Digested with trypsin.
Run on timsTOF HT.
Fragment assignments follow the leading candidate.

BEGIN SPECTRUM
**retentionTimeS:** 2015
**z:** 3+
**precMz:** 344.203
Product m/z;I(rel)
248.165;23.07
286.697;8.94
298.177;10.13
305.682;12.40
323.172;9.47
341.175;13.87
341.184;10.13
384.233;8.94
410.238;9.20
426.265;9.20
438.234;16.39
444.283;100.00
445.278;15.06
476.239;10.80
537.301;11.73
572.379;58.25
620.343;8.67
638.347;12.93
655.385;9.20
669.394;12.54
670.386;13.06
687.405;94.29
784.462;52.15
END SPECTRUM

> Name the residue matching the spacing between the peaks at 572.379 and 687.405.
The separation is 115.026, consistent with aspartate (D) at residue mass 115.027.

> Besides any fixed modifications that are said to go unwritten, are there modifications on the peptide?
No modification to report.

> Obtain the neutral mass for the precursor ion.
1029.587 Da, calculated as (m/z − 1.00728) × 3.

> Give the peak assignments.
[(248.165, "y2+"), (286.697, "y5++"), (298.177, "internal PVT"), (341.184, "internal PDK"), (426.265, "y4-H2O+"), (438.234, "internal PDKP"), (444.283, "y4+"), (572.379, "y5+"), (669.394, "y6-H2O+"), (670.386, "y6-NH3+"), (687.405, "y6+"), (784.462, "y7+")]

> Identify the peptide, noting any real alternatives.
VFPDKPVTK (very strong)

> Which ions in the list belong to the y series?
y2, y4, y5, y6 and y7.

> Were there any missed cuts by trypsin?
None.